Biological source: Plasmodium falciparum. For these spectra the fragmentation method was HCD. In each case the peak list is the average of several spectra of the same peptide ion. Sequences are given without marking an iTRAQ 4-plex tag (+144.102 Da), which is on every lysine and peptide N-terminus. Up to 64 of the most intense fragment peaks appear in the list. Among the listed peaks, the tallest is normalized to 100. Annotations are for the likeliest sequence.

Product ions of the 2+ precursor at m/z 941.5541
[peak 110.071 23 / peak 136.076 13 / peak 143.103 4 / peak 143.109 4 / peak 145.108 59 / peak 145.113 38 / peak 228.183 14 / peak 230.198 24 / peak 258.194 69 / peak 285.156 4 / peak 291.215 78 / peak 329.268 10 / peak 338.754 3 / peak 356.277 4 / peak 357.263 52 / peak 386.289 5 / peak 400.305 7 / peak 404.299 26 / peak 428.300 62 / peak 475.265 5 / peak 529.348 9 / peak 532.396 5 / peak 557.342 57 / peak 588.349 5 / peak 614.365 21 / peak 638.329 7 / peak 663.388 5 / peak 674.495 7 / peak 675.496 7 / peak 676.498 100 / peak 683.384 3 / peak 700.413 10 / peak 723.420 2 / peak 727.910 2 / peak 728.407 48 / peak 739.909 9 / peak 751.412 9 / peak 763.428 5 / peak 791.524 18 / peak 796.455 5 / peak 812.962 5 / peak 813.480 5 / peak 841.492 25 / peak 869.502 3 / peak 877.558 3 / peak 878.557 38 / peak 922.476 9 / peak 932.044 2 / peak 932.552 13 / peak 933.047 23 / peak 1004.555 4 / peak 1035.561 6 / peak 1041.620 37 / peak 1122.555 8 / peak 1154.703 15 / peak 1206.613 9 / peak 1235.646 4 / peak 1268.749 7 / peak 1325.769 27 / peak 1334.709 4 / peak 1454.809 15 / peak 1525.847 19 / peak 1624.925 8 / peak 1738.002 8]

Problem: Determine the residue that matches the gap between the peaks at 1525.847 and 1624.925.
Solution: Taking the difference yields 99.078, in agreement with valine (V), residue mass 99.068.

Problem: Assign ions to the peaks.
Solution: 291.215 [y1+ +K] | 404.299 [y2+ +I] | 676.498 [y3+ +K] | 791.524 [y4+ +D] | 878.557 [y5+ +S] | 1041.620 [y6+ +Y] | 1154.703 [y7+ +L] | 1268.749 [y8+ +N] | 1325.769 [y9+ +G] | 663.388 [y9++] | 1454.809 [y10+ +E] | 727.910 [y10++] | 1525.847 [y11+ +A] | 763.428 [y11++] | 1624.925 [y12+ +V] | 812.962 [y12++] | 258.194 [b1+ +L] | 357.263 [b2+ +V] | 428.300 [b3+ +A] | 557.342 [b4+ +E] | 614.365 [b5+ +G] | 728.407 [b6+ +N] | 841.492 [b7+ +L] | 1004.555 [b8+ +Y] | 1206.613 [b10+ +SD] | 739.909 [b11++ +K] | 796.455 [b12++ +I] | 386.289 [y2-H2O+] | 230.198 [a1+] | 329.268 [a2+] | 400.305 [a3+] | 529.348 [a4+] | 700.413 [a6+] | 932.552 [parent-H2O++] | 933.047 [parent-NH3++] | 285.156 [internal GNL] | 475.265 [internal SDK] | 588.349 [internal SDKI] | 638.329 [internal YSDK] | 136.076 [immonium Y] | 145.108 [cleaved tag]

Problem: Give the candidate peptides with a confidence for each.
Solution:
- LVAEGNLYSDKIK | firm

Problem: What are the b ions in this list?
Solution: b1, b2, b3, b4, b5, b6, b7, b8, b10, b11 and b12.

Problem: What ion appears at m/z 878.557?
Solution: The ion y5+ gives the peak at m/z 878.557; it corresponds to the last 5 residues (SDKIK), charge 1+.